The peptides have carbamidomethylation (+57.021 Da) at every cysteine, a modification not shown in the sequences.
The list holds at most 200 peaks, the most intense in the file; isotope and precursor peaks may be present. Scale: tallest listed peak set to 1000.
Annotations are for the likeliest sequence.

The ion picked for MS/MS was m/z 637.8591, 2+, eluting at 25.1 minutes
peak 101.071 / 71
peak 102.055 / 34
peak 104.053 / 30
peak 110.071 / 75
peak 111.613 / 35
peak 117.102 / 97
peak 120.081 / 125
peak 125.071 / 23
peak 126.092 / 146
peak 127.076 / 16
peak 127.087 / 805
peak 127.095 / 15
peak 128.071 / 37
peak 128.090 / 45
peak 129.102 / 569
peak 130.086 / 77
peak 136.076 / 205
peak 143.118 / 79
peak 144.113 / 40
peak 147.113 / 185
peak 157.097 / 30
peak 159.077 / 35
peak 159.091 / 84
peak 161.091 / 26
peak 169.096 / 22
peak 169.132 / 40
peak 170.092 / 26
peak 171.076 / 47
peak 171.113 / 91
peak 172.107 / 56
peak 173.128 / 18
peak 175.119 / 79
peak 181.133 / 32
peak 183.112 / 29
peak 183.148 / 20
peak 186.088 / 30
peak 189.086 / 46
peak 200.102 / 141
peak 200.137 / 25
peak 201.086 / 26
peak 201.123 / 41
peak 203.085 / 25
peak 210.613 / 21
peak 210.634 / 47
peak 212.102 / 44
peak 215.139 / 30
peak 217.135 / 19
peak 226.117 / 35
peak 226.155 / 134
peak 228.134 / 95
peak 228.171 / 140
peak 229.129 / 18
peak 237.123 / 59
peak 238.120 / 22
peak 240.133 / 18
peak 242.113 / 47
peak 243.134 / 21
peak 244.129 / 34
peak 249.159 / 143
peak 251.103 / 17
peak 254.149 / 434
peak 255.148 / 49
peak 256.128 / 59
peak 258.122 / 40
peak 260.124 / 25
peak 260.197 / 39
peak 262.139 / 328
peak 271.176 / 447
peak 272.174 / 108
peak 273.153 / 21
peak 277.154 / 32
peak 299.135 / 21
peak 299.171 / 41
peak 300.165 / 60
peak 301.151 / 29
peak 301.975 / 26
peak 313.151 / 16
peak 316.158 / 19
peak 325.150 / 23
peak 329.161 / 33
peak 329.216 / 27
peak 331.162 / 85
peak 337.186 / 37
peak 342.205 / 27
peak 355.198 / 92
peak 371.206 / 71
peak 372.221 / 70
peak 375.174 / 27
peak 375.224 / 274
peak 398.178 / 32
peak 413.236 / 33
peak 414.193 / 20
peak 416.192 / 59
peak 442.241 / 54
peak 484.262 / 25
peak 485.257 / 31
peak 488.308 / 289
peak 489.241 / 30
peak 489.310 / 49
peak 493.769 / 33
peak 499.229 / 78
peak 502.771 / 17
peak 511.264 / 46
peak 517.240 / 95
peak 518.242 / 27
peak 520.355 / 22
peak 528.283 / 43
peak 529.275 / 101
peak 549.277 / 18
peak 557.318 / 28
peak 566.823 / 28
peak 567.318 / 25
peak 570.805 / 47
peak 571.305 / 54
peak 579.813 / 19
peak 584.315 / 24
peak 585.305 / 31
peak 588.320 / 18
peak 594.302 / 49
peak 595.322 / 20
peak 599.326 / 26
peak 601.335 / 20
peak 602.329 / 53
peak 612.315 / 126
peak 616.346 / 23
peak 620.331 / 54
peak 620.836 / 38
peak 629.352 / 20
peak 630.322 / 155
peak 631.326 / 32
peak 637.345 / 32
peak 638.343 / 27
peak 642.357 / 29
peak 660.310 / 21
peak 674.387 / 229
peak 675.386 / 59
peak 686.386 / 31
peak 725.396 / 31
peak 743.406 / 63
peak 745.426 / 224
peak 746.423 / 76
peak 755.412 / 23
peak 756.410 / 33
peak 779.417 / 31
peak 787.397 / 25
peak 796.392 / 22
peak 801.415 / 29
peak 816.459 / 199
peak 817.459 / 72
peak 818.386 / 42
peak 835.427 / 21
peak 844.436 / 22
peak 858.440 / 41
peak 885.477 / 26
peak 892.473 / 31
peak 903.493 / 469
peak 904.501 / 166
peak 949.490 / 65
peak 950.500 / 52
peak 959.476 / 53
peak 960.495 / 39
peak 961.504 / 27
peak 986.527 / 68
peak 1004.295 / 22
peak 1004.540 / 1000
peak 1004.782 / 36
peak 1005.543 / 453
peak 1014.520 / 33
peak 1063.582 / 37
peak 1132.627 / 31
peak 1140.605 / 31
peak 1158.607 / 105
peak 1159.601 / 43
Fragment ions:
147.113,y1 +K
262.139,y2 +D
375.224,y3 +I
488.308,y4 +L
674.387,y5 +W
745.426,y6 +A
816.459,y7 +A
903.493,y8 +S
1004.540,y9 +T
502.771,y9(2+)
588.320,y10(2+) +K[+43.0058]
271.176,b2 +VK[+43.0058]
372.221,b3 +T
601.335,b6 +SAA
129.102,y1-H2O
130.086,y1-NH3
244.129,y2-H2O
885.477,y8-H2O
986.527,y9-H2O
493.769,y9-H2O(2+)
1158.607,y10-NH3
579.813,y10-NH3(2+)
254.149,b2-NH3
355.198,b3-NH3
442.241,b8-NH3(2+)
159.077,int(SA)
161.091,int(TS-CO)
171.076,int(TS-H2O)
189.086,int(TS)
242.113,int(TSA-H2O)
258.122,int(AW)
260.124,int(TSA)
329.161,int(AAW)
331.162,int(TSAA)
342.205,int(LID)
371.206,int(AWL)
416.192,int(SAAW)
528.283,int(WLID)
159.091,immonium W
489.310,y4 iso1
675.386,y5 iso1
817.459,y7 iso1
904.501,y8 iso1
1005.543,y9 iso1
1159.601,y10-NH3 iso1
Candidates, best first:
#1 VK[+43.0058]TSAAWLIDK 90%
Molecular formula: C58H95N15O17; Precursor mass error: +0.5 ppm; Cleavages seen: 10 of 10; Protein: UDP-N-acetylenolpyruvoylglucosamine reductase (murB, Q9L0L7); Residues: 310-320; Protein's organism: Streptomyces coelicolor; Precursor neutral mass: 1273.704 Da; Residues whose order the peaks leave open: none

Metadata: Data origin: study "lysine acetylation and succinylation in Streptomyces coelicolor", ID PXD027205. The specimen is from Streptomyces coelicolor. The study maps lysine acetylation and succinylation in Streptomyces coelicolor and tests how deleting the sirtuin-type deacylases CobB1 and CobB2 changes them. Wild type was profiled for the acetylome, and wild type, ∆SccobB1 and ∆SccobB2 were quantified in three biological replicates after antibody enrichment of acetylated or succinylated peptides. Mycelium from TSB with 50 mM glucose was lysed in urea buffer with deacetylase inhibitors, TCA-precipitated and trypsin-digested. Acetyl- or succinyl-lysine peptides were enriched with antibody beads and run by nanoLC-MS/MS, data-dependent top 20, on a Q Exactive Orbitrap. The sample: strain: M145; material: mycelium cells; medium: TSB with 50 mM glucose; time: log phase, 2 days. Protease: trypsin. Tandem mass spectra were obtained on Q Exactive HF-X by means of HCD fragmentation.